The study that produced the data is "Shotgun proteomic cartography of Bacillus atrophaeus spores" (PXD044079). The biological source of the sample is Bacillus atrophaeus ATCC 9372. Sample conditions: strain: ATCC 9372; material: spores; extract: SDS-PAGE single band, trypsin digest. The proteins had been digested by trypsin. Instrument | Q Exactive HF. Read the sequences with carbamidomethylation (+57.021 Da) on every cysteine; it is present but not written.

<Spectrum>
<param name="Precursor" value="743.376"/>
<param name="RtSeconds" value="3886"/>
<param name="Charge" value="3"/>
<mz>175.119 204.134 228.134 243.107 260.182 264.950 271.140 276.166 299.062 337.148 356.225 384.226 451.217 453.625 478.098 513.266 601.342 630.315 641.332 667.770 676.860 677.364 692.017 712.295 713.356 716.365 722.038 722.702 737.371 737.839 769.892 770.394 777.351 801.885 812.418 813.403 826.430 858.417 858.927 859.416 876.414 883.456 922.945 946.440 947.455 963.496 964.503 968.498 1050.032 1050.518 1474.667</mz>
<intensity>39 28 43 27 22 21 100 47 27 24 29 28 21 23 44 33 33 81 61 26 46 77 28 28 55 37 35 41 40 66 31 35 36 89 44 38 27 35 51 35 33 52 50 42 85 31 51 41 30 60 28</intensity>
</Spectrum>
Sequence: GVNLEIKGGEFHAVM(+15.99)GPNGTGK (confidence 90%)
PTMs: oxidation on M15
Bond coverage: 10 of 21
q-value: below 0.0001
Taxon: Bacillus atrophaeus
Measured neutral mass: 2227.106 Da
Residues whose order the peaks leave open: G1-N3, G8-H12, G16-T20, G21-K22
Peak identities: y2 at 204.13; b3 at 271.14; a4 at 356.23; b4 at 384.23; b5 at 513.27; y7 at 630.32; b12 2+ at 641.33; b13 2+ at 676.86; b13 2+ M+1 at 677.36; y8-CH4SO at 713.36; precursor-CH4SO 3+ at 722.04; precursor-H2O 3+ at 737.37; y15 2+ at 737.84; y8 at 777.35; y16 2+ at 801.89; y9-CH4SO at 812.42; y17-CH4SO 2+ at 826.43; y17 2+ at 858.42; y9 at 876.41; y10-CH4SO at 883.46; y18 2+ at 922.95; y10 at 947.46; y15 at 1474.67